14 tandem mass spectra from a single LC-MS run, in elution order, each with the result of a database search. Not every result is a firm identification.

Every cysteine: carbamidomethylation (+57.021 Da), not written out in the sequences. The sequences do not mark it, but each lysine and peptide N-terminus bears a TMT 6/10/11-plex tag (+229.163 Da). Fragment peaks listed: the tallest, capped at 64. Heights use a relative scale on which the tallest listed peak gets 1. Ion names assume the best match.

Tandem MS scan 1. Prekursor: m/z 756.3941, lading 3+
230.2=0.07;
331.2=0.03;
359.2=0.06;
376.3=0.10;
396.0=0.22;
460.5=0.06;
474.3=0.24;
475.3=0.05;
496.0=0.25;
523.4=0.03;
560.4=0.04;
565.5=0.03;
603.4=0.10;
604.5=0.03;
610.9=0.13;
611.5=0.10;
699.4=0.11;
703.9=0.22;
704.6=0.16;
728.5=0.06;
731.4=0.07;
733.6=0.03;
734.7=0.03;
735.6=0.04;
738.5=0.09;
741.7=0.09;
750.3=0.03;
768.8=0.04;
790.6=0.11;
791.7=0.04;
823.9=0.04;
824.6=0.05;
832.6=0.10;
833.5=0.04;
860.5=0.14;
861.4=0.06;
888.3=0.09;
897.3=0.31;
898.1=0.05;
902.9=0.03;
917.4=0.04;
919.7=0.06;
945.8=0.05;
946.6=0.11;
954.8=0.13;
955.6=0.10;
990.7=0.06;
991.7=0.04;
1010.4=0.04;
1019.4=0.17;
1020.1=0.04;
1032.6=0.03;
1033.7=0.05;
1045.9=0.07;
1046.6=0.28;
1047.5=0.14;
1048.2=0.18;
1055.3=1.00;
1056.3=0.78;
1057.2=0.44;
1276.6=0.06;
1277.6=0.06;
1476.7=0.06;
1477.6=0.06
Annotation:
| m/z | ion |
|---|---|
| 376.3 | y1 |
| 733.6 | y2 |
| 790.6 | y3 |
| 396.0 | y3++ |
| 919.7 | y4 |
| 460.5 | y4++ |
| 990.7 | y5 |
| 496.0 | y5++ |
| 560.4 | y6++ |
| 610.9 | y7++ |
| 703.9 | y9++ |
| 832.6 | y11++ |
| 897.3 | y12++ |
| 954.8 | y13++ |
| 359.2 | b1 |
| 474.3 | b2 |
| 603.4 | b3 |
| 731.4 | b4 |
| 860.5 | b5 |
| 917.4 | b6 |
| 1046.6 | b7 |
| 1276.6 | b9 |
| 1476.7 | b11 |
| 565.5 | b8-H2O++ |
| 331.2 | a1 |
| 475.3 | b2 13C |
| 604.5 | b3 13C |
| 791.7 | y3 13C |
| 861.4 | b5 13C |
| 991.7 | y5 13C |
| 1047.5 | b7 13C |
| 1277.6 | b9 13C |
| 1477.6 | b11 13C |
What it could be:
* EDEQEGETEAEGKK at M+1 (prob. 99%)

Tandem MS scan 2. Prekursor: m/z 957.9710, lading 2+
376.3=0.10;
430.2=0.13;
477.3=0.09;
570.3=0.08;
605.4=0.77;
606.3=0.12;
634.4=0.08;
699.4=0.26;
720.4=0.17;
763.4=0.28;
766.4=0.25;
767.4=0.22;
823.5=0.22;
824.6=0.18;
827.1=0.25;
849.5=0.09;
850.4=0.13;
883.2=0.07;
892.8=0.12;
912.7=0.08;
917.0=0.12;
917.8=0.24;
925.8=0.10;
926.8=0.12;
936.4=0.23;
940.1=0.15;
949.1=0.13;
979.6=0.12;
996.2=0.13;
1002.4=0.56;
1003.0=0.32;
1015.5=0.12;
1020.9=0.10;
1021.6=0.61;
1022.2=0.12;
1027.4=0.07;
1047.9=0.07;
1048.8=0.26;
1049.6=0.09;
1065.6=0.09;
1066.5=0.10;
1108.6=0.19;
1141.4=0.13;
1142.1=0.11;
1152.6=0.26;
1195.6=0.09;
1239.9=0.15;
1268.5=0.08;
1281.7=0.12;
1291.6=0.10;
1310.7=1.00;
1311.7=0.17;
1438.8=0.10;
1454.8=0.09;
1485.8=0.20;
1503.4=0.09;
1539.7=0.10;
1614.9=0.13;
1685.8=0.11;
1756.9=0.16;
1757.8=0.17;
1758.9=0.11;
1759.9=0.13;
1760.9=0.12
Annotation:
| m/z | ion |
|---|---|
| 376.3 | y1 |
| 477.3 | y2 |
| 605.4 | y4 |
| 720.4 | y5 |
| 849.5 | y6 |
| 936.4 | y7 |
| 1065.6 | y8 |
| 1152.6 | y9 |
| 1281.7 | y10 |
| 1485.8 | y12 |
| 1614.9 | y13 |
| 430.2 | b2 |
| 634.4 | b4 |
| 763.4 | b5 |
| 850.4 | b6 |
| 979.6 | b7 |
| 1066.5 | b8 |
| 1195.6 | b9 |
| 1310.7 | b10 |
| 1438.8 | b12 |
| 1539.7 | b13 |
| 949.1 | precursor-H2O++ |
| 1311.7 | b10 13C |
What it could be:
* AEGFESESEDGATK (prob. 99%)

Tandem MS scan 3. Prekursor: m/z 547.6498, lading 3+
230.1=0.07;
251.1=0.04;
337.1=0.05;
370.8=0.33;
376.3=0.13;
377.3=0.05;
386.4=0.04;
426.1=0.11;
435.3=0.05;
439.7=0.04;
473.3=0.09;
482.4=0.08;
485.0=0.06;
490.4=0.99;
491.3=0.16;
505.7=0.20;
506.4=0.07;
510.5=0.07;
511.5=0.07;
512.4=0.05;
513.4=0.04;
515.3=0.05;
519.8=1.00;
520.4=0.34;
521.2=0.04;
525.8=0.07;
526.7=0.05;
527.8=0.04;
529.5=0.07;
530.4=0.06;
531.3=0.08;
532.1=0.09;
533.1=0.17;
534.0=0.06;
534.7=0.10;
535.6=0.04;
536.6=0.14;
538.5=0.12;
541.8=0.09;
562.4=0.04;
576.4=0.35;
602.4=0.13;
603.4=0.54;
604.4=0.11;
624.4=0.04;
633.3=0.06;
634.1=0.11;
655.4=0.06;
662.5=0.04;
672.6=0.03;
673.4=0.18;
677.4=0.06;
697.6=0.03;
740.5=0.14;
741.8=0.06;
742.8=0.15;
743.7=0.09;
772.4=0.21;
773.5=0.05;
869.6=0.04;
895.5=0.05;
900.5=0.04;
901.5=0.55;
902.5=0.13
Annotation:
| m/z | ion |
|---|---|
| 376.3 | y1 |
| 490.4 | y2 |
| 603.4 | y3 |
| 740.5 | y4 |
| 370.8 | y4++ |
| 869.6 | y5 |
| 435.3 | y5++ |
| 485.0 | y6++ |
| 520.4 | y7++ |
| 386.4 | b2 |
| 473.3 | b3 |
| 602.4 | b4 |
| 673.4 | b5 |
| 772.4 | b6 |
| 901.5 | b7 |
| 519.8 | b8++ |
| 576.4 | b9++ |
| 633.3 | b10++ |
| 655.4 | b5-H2O |
| 541.8 | precursor-H2O+++ |
| 377.3 | y1 13C |
| 491.3 | y2 13C |
| 604.4 | y3 13C |
| 773.5 | b6 13C |
| 902.5 | b7 13C |
What it could be:
* GVSQ[+0.9840]AVEHINK (prob. 95%)

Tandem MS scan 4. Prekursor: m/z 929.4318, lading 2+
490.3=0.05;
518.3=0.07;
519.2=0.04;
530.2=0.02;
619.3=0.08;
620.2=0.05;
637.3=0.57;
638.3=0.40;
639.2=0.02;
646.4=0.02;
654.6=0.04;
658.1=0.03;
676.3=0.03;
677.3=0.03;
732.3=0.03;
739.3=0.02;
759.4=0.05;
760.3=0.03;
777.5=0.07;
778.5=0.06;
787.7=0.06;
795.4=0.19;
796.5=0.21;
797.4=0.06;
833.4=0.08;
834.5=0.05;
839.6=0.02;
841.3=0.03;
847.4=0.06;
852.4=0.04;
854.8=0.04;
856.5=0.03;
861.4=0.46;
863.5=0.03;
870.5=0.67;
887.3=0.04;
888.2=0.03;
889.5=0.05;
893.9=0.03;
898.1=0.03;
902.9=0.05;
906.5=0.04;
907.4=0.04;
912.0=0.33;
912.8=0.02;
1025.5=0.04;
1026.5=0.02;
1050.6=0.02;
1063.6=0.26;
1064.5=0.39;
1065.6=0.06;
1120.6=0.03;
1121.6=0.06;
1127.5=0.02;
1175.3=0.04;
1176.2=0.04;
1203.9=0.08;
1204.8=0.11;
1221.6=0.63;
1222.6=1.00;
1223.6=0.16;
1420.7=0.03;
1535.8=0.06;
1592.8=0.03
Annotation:
| m/z | ion |
|---|---|
| 637.3 | y6 |
| 795.4 | y8 |
| 1025.5 | y10 |
| 732.3 | b6 |
| 833.4 | b7 |
| 1063.6 | b9 |
| 1120.6 | b10 |
| 1221.6 | b11 |
| 619.3 | y6-H2O |
| 777.5 | y8-H2O |
| 834.5 | b7 13C |
| 1026.5 | y10 13C |
What it could be:
* AASADSTTEGTPTDGFT (prob. 80%)

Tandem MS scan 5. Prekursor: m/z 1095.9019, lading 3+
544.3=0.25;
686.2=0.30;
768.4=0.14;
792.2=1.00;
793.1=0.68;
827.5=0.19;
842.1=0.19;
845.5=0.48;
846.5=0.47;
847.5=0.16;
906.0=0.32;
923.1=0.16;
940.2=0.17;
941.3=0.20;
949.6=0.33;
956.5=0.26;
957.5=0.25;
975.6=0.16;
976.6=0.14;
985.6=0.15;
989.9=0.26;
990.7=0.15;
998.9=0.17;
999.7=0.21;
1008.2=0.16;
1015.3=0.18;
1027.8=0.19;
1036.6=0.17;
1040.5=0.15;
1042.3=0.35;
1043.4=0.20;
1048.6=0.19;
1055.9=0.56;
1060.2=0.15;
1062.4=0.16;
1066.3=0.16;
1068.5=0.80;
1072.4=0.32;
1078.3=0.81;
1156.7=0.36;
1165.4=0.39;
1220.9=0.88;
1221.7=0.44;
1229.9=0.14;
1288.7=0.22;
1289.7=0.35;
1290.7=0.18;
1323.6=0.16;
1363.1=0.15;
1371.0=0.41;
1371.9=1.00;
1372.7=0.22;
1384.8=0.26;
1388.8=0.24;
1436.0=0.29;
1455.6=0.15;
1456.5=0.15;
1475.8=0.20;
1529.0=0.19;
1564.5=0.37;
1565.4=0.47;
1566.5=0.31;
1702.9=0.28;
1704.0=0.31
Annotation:
| m/z | ion |
|---|---|
| 845.5 | y6 |
| 1288.7 | y10 |
| 1702.9 | y14 |
| 1165.4 | y18++ |
| 1229.9 | y19++ |
| 544.3 | b4 |
| 827.5 | b7 |
| 956.5 | b8 |
| 686.2 | b10++ |
| 792.2 | b12++ |
| 906.0 | b14++ |
| 949.6 | b15++ |
| 998.9 | b16++ |
| 1027.8 | b17++ |
| 1220.9 | b20++ |
| 1455.6 | b25++ |
| 1371.0 | y22++ or b10 |
| 1704.0 | y14 13C |
What it could be:
* GEGAPGEEGKPDVQ[+0.9840]SVGEQEPTEAAK at M+1 (prob. 40%)

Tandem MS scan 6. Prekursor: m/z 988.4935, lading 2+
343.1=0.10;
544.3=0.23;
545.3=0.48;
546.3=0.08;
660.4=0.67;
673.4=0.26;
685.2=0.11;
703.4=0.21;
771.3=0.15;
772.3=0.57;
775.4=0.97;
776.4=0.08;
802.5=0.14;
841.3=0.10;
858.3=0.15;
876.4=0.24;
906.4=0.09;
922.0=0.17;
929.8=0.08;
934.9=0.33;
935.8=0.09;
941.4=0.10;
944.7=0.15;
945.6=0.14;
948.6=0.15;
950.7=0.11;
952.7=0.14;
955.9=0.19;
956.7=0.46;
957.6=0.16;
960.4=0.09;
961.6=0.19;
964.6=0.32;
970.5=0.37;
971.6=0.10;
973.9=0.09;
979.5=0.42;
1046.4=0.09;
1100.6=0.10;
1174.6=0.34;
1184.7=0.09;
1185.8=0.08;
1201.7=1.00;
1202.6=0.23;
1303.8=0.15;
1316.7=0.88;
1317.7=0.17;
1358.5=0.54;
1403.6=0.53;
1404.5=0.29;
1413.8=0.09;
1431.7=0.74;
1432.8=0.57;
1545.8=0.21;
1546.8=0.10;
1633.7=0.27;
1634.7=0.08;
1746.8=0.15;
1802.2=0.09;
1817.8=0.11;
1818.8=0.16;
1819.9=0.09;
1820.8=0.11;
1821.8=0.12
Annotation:
| m/z | ion |
|---|---|
| 544.3 | y4 |
| 673.4 | y5 |
| 802.5 | y6 |
| 1100.6 | y9 |
| 1201.7 | y10 |
| 1316.7 | y11 |
| 1431.7 | y12 |
| 1633.7 | y14 |
| 545.3 | b3 |
| 660.4 | b4 |
| 775.4 | b5 |
| 876.4 | b6 |
| 1046.4 | b8 |
| 1174.6 | b9 |
| 1303.8 | b10 |
| 1545.8 | b12 |
| 970.5 | y8-NH3 |
| 1184.7 | y10-NH3 |
| 858.3 | b6-H2O |
| 961.6 | a7 |
| 979.5 | precursor-H2O++ |
| 546.3 | b3 13C |
| 776.4 | b5 13C |
| 971.6 | y8-NH3 13C |
| 1185.8 | y10-NH3 13C |
| 1202.6 | y10 13C |
| 1317.7 | y11 13C |
| 1634.7 | y14 13C |
What it could be:
* LSDDN[+0.9840]TIGQEEIQQR (prob. 99%)

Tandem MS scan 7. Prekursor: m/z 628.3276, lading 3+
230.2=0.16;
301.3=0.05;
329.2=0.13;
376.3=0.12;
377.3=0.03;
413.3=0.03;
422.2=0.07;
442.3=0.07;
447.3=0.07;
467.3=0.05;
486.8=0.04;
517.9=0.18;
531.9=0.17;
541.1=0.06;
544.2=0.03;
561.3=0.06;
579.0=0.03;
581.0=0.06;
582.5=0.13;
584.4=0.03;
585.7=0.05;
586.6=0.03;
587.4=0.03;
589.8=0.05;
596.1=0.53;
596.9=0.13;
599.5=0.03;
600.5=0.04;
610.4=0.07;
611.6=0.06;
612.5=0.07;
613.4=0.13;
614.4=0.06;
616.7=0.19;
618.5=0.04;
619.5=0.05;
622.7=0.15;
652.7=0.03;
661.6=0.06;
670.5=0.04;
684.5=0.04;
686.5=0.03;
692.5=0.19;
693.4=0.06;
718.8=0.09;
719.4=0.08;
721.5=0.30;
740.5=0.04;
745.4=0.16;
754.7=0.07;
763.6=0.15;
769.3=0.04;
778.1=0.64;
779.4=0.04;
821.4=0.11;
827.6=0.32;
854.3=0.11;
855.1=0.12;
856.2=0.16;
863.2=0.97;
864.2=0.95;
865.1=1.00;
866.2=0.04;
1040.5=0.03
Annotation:
| m/z | ion |
|---|---|
| 376.3 | y1 |
| 447.3 | y2 |
| 561.3 | y3 |
| 821.4 | y5 |
| 486.8 | y6++ |
| 721.5 | y11++ |
| 778.1 | y12++ |
| 329.2 | b1 |
| 442.3 | b2 |
| 613.4 | b4 |
| 531.9 | b8++ |
| 596.1 | b9++ |
| 718.8 | b11++ |
| 745.4 | b12-H2O++ |
| 301.3 | a1 |
| 692.5 | y4 or b5-H2O |
| 622.7 | precursor-H2O+++ |
| 377.3 | y1 13C |
| 614.4 | b4 13C |
What it could be:
* VLGNPSNEEMNAK and a sodium ion in place of a proton (+21.982 Da), position not fixed by the fragments (prob. 90%)

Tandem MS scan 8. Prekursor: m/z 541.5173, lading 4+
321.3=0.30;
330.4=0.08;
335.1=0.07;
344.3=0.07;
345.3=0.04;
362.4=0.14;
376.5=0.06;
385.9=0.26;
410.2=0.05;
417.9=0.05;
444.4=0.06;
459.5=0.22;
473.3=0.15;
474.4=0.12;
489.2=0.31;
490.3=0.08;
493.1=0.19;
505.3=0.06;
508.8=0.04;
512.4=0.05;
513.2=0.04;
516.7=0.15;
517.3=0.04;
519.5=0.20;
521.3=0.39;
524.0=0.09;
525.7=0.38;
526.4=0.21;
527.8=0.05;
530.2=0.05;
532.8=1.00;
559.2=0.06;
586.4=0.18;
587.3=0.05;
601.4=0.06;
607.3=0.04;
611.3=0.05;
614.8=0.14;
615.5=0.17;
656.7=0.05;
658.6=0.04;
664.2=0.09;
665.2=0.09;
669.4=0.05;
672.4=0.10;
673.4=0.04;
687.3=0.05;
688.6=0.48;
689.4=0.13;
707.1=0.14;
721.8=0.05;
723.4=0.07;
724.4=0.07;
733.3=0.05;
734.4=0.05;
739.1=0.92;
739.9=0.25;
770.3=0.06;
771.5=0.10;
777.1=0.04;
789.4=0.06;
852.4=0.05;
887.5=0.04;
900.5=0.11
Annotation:
| m/z | ion |
|---|---|
| 611.3 | y5 |
| 724.4 | y6 |
| 887.5 | y7 |
| 614.8 | y10++ |
| 688.6 | y11++ |
| 739.1 | y12++ |
| 493.1 | y12+++ |
| 789.4 | y13++ |
| 473.3 | b2 |
| 586.4 | b3 |
| 687.3 | b4 |
| 777.1 | b11++ |
| 669.4 | b4-H2O |
| 771.5 | b5-NH3 |
| 587.3 | b3 13C |
What it could be:
* ENP[+15.9949]TTFM[+15.9949]GHYLHEVAR (prob. 70%)

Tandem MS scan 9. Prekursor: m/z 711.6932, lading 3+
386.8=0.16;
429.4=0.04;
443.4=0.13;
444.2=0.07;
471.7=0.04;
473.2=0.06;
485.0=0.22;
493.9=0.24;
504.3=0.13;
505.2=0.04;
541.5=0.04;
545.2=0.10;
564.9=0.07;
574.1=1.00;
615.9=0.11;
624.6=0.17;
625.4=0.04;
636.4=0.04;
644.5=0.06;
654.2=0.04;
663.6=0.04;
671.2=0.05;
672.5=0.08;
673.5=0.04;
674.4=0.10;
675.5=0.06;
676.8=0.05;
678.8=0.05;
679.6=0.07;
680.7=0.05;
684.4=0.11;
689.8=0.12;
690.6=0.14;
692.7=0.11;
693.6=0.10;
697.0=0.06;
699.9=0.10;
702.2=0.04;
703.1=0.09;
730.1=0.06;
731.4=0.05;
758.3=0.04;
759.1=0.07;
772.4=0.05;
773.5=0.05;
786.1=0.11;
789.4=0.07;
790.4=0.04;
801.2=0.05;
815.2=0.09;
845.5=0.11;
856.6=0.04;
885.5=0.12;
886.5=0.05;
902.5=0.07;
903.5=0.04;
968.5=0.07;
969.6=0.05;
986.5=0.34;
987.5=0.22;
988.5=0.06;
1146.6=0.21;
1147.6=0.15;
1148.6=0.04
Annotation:
| m/z | ion |
|---|---|
| 504.3 | y4 |
| 674.4 | y6 |
| 789.4 | y7 |
| 902.5 | y8 |
| 1146.6 | y10 |
| 574.1 | y10++ |
| 624.6 | y11++ |
| 386.8 | b4++ |
| 885.5 | b5 |
| 986.5 | b6 |
| 493.9 | b6++ |
| 815.2 | b12++ |
| 968.5 | b6-H2O |
| 505.2 | y4 13C |
| 790.4 | y7 13C |
| 886.5 | b5 13C |
| 903.5 | y8 13C |
| 969.6 | b6-H2O 13C |
| 987.5 | b6 13C |
| 1147.6 | y10 13C |
What it could be:
* FHEEITP[+15.9949]MLDGITNNR at M+1 (prob. 50%)
* FHEEITPM[+15.9949]LDGITNNR at M+1 (prob. 50%)

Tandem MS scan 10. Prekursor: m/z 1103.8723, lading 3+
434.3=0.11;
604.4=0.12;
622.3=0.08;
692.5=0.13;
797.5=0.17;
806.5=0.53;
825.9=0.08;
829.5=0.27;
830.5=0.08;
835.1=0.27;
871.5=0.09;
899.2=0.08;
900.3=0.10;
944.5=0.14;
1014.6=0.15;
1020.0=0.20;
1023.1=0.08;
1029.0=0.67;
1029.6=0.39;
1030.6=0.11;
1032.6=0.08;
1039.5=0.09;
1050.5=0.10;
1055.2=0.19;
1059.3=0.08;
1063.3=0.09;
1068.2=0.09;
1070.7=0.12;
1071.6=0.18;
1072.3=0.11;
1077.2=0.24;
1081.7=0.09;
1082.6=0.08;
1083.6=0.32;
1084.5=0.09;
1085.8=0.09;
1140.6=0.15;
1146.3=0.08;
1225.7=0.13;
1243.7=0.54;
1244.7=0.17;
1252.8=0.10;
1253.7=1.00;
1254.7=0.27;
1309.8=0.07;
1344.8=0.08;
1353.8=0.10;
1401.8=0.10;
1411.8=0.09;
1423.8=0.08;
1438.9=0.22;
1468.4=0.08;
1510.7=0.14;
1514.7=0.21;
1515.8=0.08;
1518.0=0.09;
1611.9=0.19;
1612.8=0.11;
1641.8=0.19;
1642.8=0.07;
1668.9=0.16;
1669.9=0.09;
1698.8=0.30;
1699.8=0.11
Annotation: none made
What it could be: no peptide assigned

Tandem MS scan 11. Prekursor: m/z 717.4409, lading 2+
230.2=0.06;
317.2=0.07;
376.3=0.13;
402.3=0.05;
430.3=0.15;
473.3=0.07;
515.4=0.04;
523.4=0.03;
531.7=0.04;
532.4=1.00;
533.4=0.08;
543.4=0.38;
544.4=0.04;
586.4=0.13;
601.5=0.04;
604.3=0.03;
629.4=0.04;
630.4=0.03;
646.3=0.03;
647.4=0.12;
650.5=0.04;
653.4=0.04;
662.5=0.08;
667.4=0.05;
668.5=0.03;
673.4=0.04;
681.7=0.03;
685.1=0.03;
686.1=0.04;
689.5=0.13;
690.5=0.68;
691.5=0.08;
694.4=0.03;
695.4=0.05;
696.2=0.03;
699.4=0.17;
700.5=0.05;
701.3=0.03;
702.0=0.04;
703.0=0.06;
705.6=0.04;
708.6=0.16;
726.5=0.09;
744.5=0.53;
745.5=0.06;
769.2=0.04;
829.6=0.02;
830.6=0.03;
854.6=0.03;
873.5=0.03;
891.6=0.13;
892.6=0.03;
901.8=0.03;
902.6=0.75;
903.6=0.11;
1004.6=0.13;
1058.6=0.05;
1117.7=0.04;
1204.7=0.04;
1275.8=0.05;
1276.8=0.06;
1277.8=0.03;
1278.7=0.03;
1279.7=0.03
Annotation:
| m/z | ion |
|---|---|
| 376.3 | y1 |
| 532.4 | y3 |
| 647.4 | y4 |
| 744.5 | y5 |
| 891.6 | y6 |
| 1004.6 | y7 |
| 1117.7 | y8 |
| 317.2 | b1 |
| 430.3 | b2 |
| 543.4 | b3 |
| 690.5 | b4 |
| 902.6 | b6 |
| 1058.6 | b8 |
| 726.5 | y5-H2O |
| 873.5 | y6-H2O |
| 402.3 | a2 |
| 662.5 | a4 |
| 708.6 | precursor-H2O++ |
| 533.4 | y3 13C |
| 544.4 | b3 13C |
| 691.5 | b4 13C |
| 745.5 | y5 13C |
| 892.6 | y6 13C |
| 903.6 | b6 13C |
What it could be:
* SILFPN[+0.9840]GVK (prob. 99%)

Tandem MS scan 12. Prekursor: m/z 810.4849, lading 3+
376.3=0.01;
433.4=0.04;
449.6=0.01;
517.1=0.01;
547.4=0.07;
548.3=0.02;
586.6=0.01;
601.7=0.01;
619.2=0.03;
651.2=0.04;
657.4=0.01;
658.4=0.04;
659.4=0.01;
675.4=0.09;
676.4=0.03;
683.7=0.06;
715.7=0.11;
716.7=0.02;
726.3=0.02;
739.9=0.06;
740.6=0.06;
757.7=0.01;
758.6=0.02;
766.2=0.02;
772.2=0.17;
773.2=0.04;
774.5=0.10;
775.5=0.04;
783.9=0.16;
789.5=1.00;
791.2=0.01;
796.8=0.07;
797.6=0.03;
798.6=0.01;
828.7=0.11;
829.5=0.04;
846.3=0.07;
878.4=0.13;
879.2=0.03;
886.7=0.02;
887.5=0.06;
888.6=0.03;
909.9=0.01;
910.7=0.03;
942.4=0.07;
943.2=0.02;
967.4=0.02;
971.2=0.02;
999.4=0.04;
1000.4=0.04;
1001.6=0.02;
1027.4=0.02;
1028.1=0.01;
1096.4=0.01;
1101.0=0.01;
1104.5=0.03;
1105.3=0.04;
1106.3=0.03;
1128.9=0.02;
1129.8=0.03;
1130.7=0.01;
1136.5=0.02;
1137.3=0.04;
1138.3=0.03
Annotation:
| m/z | ion |
|---|---|
| 433.4 | y2 |
| 547.4 | y3 |
| 675.4 | y4 |
| 774.5 | y5 |
| 887.5 | y6 |
| 1129.8 | y8 |
| 651.2 | b7++ |
| 715.7 | b8++ |
| 772.2 | b9++ |
| 828.7 | b10++ |
| 878.4 | b11++ |
| 999.4 | b13++ |
| 658.4 | y4-NH3 |
| 548.3 | y3 13C |
| 659.4 | y4-NH3 13C |
| 676.4 | y4 13C |
| 775.5 | y5 13C |
| 888.6 | y6 13C |
| 1130.7 | y8 13C |
What it could be:
* M[+15.9949]LNKPIEEIIVQNGK (prob. 80%)
* MLNKP[+15.9949]IEEIIVQNGK (prob. 15%)

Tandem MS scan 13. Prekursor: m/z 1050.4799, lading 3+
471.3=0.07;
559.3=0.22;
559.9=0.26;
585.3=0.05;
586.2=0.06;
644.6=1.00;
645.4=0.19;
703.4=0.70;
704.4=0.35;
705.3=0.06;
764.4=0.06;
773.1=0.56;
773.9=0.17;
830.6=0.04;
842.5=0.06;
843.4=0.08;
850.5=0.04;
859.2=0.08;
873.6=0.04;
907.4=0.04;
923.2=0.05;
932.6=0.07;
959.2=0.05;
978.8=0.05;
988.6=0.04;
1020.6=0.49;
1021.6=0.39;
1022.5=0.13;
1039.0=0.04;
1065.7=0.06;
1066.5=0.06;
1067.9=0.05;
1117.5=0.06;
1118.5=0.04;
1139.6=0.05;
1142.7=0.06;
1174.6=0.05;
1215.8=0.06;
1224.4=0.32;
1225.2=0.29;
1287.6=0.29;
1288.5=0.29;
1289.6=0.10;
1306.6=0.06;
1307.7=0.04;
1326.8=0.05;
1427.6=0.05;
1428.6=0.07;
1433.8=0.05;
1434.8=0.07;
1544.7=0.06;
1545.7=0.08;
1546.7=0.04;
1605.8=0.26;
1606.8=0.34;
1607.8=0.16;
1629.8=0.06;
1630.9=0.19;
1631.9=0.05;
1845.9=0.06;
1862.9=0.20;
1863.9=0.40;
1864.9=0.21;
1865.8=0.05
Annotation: none made
What it could be: unassigned

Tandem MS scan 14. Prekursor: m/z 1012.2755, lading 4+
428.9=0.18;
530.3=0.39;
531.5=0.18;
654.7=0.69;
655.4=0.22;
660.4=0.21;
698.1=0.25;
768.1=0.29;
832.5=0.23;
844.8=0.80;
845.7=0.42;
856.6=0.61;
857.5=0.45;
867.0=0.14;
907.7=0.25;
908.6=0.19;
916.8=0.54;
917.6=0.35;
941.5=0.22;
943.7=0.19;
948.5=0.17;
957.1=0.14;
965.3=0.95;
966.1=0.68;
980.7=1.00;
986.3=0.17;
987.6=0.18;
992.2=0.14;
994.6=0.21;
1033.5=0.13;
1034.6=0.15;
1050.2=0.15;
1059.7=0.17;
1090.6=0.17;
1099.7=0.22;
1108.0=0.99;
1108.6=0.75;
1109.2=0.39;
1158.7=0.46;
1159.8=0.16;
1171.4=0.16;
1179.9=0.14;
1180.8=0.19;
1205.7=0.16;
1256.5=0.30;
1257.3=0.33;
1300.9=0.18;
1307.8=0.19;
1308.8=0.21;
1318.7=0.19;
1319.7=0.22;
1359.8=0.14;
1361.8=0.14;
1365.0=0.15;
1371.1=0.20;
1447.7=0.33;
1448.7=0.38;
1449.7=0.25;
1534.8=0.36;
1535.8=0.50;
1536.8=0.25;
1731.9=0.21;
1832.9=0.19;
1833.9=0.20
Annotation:
| m/z | ion |
|---|---|
| 530.3 | y3 |
| 856.6 | y7 |
| 428.9 | y7++ |
| 943.7 | y8 |
| 1307.8 | y12 |
| 654.7 | y12++ |
| 698.1 | y13++ |
| 844.8 | y16++ |
| 965.3 | y19++ |
| 1256.5 | y25++ |
| 1033.5 | b8 |
| 1090.6 | b9 |
| 1205.7 | b10 |
| 1318.7 | b11 |
| 1447.7 | b12 |
| 1534.8 | b13 |
| 768.1 | b13++ |
| 1179.9 | b22++ |
| 916.8 | y18++ or b16++ |
| 1050.2 | b19-H2O++ or y21-H2O++ |
| 1108.0 | y22++ or b20++ |
| 531.5 | y3 13C |
| 1448.7 | b12 13C |
What it could be:
* AM[+15.9949]VADNSVGDIESPVTPSTPGSPPVSPGPLSPGATPGK at M+1 (prob. 60%)
* AM[+15.9949]VADN[+0.9840]SVGDIESPVTPSTPGSPPVSPGPLSPGATPGK (prob. 20%)
* AMVADNSVGDIESPVTPSTP[+15.9949]GSPPVSPGPLSPGATPGK at M+1 (prob. 5%)

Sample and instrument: The sample was prepared from Mus musculus. Protease for the digest: trypsin. Acquisition: CID on Orbitrap Fusion Lumos. The fragment scans are low resolution (about ±0.5 m/z).